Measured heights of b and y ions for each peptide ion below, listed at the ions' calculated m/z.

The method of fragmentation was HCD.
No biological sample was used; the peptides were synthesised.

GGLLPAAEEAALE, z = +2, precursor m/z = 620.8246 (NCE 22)
148.0604 76 y1
228.1343 63 b3
261.1445 51 y2
332.1816 6 y3
341.2183 53 b4
403.2187 4 y4
438.2711 3 b5
509.3082 6 b6
532.2613 7 y5
580.3453 13 b7
661.3039 11 y6
709.3879 7 b8
732.3410 4 y7
838.4305 4 b9
900.4309 100 y9
909.4677 10 b10
980.5048 71 b11
1013.5150 5 y10
1093.5887 31 b12

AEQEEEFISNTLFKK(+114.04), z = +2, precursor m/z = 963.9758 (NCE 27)
201.0870 11 b2
261.1557 32 y1
329.1456 25 b3
389.2507 51 y2
458.1881 18 b4
536.3191 41 y3
587.2308 16 b5
649.4032 12 y4
716.2733 16 b6
750.4509 15 y5
863.3417 26 b7
863.9360 8 y13²⁺
951.5258 100 y7
976.4258 20 b8
1064.6099 41 y8
1211.6783 35 y9
1340.7208 24 y10
1469.7634 22 y11
1598.8060 8 y12

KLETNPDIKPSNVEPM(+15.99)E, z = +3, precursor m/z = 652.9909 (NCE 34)
148.0604 34 y1
242.1863 7 b2
295.0958 29 y2
371.2289 6 b3
392.1486 100 y3
472.2766 2 b4
586.3195 12 b5
612.3351 2 b11²⁺
669.3566 13 b12²⁺
718.8908 8 b13²⁺
783.4121 16 b14²⁺
798.3992 15 b7
905.4562 2 b16²⁺
911.4833 19 b8
1039.5782 5 b9

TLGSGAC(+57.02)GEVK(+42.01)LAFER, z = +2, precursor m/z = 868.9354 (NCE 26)
175.1190 12 y1
215.1390 28 b2
272.1605 12 b3
304.1616 20 y2
359.1925 7 b4
416.2140 4 b5
451.2299 54 y3
487.2511 11 b6
522.2671 62 y4
625.8135 18 y10²⁺
635.3511 49 y5
647.2817 4 b7
661.3321 2 y11²⁺
689.8428 7 y12²⁺
733.3588 11 y13²⁺
761.8696 83 y14²⁺
805.4567 61 y6
818.4116 17 y15²⁺
833.3458 8 b9
904.5251 48 y7
932.4142 8 b10
1033.5676 20 y8
1090.5891 100 y9
1102.5198 6 b11
1215.6038 7 b12
1250.6198 100 y10
1286.6409 5 b13
1321.6569 26 y11
1378.6783 43 y12
1465.7104 11 y13
1522.7318 44 y14